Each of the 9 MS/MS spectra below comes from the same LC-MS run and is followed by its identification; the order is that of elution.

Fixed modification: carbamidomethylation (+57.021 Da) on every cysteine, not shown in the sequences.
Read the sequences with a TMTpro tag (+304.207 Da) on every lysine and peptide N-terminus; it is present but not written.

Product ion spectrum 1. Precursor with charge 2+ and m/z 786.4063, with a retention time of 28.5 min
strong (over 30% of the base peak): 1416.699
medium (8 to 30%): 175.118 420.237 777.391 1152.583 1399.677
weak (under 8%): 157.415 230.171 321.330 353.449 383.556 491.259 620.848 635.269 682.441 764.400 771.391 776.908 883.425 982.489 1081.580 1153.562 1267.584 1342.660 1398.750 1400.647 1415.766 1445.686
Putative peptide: DTSSSTVVSTQR (90%)
Modifications: only the fixed ones
Calculated mass: 1570.8123 Da
Precursor error: -9.1 ppm
Annotation: 175.118 [y1], 420.237 [b1], 491.259 [y4], 777.391 [precursor-18(2+)], 883.425 [b6], 982.489 [b7], 1081.580 [b8], 1152.583 [y11]

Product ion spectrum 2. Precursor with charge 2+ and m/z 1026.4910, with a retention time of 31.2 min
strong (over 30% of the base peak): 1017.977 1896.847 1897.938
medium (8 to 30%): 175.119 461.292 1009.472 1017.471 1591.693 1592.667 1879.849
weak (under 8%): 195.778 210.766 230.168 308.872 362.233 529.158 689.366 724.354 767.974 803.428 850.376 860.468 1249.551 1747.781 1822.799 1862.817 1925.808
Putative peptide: GVGGNNGGNGNGGGAFSQAR (90%)
Modifications: only the fixed ones
Calculated mass: 2050.9854 Da
Precursor error: -8.7 ppm
Protein's organism: Homo sapiens
Annotation: 175.119 [y1], 362.233 [b1], 803.428 [b6], 860.468 [b7], 1017.977 [precursor-17(2+)], 1249.551 [y14], 1591.693 [y18]

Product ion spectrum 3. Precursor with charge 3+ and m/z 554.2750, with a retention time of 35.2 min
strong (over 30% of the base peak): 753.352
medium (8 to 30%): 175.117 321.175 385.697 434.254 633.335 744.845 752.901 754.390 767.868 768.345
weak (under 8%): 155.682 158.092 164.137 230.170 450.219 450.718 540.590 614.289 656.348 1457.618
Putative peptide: EQAEEERYFR (99%)
Modifications: only the fixed ones
Calculated mass: 1659.8177 Da
Precursor error: -8.8 ppm
Annotation: 158.092 [y1-17], 175.117 [y1], 321.175 [y4(2+)], 385.697 [y5(2+)], 434.254 [b1], 450.219 [y6(2+)], 450.718 [y6(2+) iso1], 614.289 [y9(2+)], 753.352 [y5-17]

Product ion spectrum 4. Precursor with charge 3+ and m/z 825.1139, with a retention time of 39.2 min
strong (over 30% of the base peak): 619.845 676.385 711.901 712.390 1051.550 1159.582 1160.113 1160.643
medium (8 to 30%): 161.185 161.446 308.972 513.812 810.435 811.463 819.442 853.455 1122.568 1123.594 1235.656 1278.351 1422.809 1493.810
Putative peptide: SDKSPDLAPTPAPQSTPR (90%)
Modifications: only the fixed ones
Calculated mass: 2472.3469 Da
Precursor error: -10.9 ppm
Protein's organism: Homo sapiens
Annotation: 513.812 [b4(2+)], 619.845 [b6(2+)], 676.385 [b7(2+)], 711.901 [b8(2+)], 819.442 [precursor-17(3+)], 853.455 [y8], 1051.550 [y10], 1122.568 [y11], 1235.656 [y12], 1422.809 [b8]

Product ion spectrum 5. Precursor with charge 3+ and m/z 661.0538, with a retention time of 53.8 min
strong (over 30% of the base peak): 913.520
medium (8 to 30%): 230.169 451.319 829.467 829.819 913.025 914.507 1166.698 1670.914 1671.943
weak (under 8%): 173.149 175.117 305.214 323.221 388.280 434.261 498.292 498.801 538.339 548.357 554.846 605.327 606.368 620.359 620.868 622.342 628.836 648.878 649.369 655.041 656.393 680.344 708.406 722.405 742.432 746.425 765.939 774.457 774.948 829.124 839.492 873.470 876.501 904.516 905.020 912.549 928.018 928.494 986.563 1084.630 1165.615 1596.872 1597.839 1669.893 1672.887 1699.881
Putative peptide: EKELMGFSK (90%)
Modifications: only the fixed ones
Calculated mass: 1980.1536 Da
Precursor error: -7.1 ppm
Protein's organism: Homo sapiens
Annotation: 305.214 [whole tag], 434.261 [b1], 451.319 [y1], 554.846 [b4(2+)], 620.359 [b5(2+)], 648.878 [b6(2+)], 722.405 [b7(2+)], 742.432 [y4], 765.939 [b8(2+)], 774.457 [y8(2+)], 873.470 [y5], 986.563 [y6]

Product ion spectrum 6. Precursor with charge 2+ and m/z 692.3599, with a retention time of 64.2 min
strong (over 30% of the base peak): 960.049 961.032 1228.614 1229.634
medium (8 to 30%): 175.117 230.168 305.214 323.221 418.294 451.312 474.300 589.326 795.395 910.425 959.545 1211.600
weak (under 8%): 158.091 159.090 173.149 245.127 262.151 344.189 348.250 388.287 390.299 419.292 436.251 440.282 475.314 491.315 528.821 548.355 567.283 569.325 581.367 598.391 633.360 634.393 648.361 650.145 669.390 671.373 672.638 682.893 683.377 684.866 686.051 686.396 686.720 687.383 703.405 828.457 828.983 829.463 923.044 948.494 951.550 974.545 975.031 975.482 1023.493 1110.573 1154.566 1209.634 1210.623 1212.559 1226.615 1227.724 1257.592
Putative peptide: MMLDDIVSR (99%)
Modifications: only the fixed ones
Calculated mass: 1382.7222 Da
Precursor error: -12.3 ppm
Annotation: 158.091 [y1-17], 175.117 [y1], 262.151 [y2], 305.214 [whole tag], 344.189 [y3-17], 436.251 [b1], 474.300 [y4], 589.326 [y5], 795.395 [b4], 910.425 [b5]

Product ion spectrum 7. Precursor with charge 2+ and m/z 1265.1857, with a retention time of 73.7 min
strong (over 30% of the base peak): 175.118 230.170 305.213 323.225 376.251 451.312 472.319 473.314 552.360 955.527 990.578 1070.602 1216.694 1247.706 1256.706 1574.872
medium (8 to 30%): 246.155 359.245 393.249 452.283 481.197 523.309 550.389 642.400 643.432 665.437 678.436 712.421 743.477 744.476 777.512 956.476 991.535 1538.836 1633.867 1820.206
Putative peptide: FFLQDPQSQELDVQVK (90%)
Modifications: only the fixed ones
Calculated mass: 2528.3772 Da
Precursor error: -8.0 ppm
Annotation: 305.213 [whole tag], 451.312 [y1], 452.283 [b1], 550.389 [y2], 678.436 [y3], 777.512 [y4], 955.527 [b5], 1256.706 [precursor-17(2+)], 1574.872 [y11]

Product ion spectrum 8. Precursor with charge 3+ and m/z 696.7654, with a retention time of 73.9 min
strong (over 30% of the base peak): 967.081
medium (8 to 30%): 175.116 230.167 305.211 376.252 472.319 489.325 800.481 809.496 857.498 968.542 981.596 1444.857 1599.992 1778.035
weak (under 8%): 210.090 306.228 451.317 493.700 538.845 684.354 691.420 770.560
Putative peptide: AIPLALEGKDLLAR (90%)
Modifications: only the fixed ones
Calculated mass: 2087.2964 Da
Precursor error: -10.5 ppm
Annotation: 175.116 [y1], 305.211 [whole tag], 376.252 [b1], 472.319 [y4], 489.325 [b2], 538.845 [y7(2+)], 800.481 [y12(2+)], 1599.992 [y12]

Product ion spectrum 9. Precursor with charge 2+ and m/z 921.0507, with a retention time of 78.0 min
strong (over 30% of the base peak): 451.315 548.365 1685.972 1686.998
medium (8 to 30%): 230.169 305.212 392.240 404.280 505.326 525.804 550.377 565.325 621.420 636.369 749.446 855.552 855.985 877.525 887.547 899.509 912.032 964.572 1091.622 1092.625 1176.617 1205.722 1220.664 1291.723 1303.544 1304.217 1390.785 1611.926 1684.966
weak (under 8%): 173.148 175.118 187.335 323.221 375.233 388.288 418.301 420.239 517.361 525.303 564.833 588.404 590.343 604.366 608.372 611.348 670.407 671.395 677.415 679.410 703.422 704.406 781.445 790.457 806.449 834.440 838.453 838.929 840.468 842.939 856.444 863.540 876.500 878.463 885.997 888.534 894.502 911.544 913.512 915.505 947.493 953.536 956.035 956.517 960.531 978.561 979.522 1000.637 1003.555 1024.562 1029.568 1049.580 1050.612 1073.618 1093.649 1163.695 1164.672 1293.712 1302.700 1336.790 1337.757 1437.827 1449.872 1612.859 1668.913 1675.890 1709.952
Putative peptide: SLMIQTLEAVK (99%)
Modifications: only the fixed ones
Calculated mass: 1840.0989 Da
Precursor error: -6.5 ppm
Protein's organism: Homo sapiens
Annotation: 305.212 [whole tag], 392.240 [b1], 451.315 [y1], 505.326 [b2], 550.377 [y2], 608.372 [a3], 621.420 [y3], 636.369 [b3], 749.446 [b4], 863.540 [y5], 877.525 [b5], 912.032 [precursor-18(2+)], 960.531 [b6-18], 978.561 [b6], 1073.618 [b7-18], 1091.622 [b7], 1205.722 [y8], 1220.664 [b8], 1291.723 [b9], 1336.790 [y9], 1390.785 [b10], 1449.872 [y10]

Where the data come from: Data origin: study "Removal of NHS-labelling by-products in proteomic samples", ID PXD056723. Species in the dataset: Homo sapiens and Bos taurus. The sample: strain: Expi293; material: cell line tryptic peptides; treatment: Tris quench. Peptides were generated by digestion with trypsin. The fragmentation method was HCD, and the measurements were made on Orbitrap Ascend.